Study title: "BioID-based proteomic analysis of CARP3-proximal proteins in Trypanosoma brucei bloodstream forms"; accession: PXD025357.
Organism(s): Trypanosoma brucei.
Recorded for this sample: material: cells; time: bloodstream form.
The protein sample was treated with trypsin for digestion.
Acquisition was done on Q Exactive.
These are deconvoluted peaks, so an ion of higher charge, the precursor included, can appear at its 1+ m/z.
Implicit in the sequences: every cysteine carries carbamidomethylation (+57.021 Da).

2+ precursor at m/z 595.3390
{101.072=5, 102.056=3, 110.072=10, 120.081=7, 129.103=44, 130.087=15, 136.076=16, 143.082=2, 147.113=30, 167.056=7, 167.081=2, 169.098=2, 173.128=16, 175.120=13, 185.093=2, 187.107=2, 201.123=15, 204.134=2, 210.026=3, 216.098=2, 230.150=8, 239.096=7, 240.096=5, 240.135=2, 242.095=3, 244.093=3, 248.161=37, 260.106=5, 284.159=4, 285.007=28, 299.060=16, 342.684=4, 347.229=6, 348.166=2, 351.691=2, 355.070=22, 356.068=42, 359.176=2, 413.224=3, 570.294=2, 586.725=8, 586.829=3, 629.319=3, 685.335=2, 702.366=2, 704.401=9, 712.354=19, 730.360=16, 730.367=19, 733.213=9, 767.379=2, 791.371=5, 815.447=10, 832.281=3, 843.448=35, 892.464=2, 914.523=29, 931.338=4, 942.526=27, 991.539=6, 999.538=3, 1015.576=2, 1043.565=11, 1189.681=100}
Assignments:
147.113,y1
248.161,y2
347.229,y3
629.319,b5
730.367,b6
843.448,b7
942.526,b8
1043.565,b9
129.103,y1-H2O
130.087,y1-NH3
230.150,y2-H2O
712.354,b6-H2O
413.224,b7-H2O++
914.523,a8
1015.576,a9
586.829,prec-NH3++
1189.681,prec
359.176,internal MLN
Proposed peptides:
- RMLNNTLVTK | confident, 99%
Modifications: none | Monoisotopic mass: 1188.6649 Da | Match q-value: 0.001 | Protein: Succinate--CoA ligase [ADP-forming] subunit beta, mitochondrial (Tb10.6k15.3250, Q38AM2) | Protein positions: 190-199 | Species: Trypanosoma brucei | Precursor neutral mass: 1188.663 Da